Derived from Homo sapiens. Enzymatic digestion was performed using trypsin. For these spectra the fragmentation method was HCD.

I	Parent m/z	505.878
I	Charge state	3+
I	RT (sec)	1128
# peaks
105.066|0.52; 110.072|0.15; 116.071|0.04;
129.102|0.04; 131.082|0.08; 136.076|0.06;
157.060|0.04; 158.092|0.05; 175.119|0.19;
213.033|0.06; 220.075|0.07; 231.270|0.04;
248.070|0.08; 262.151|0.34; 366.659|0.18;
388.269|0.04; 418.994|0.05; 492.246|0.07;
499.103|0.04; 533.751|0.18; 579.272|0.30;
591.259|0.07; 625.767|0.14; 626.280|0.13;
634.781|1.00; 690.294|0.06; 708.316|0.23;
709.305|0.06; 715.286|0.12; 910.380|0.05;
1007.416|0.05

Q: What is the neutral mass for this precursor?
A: Subtract 1.00728 from the m/z and multiply the result by 3: 1514.612 Da.

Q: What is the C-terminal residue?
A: Arginine, written R.

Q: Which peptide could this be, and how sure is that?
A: SC(cam)SDRAMESTESR
Confidence: almost certain

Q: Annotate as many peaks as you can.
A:
158.092: y1-NH3
175.119: y1
220.075: a2
248.070: b2
262.151: y2
492.246: y4
533.751: y9 2+
579.272: y5
591.259: y10 2+
634.781: y11 2+
708.316: y6

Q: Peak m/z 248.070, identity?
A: At m/z 248.070 the ion is b2, which denotes the first 2 residues (SC), charge 1+.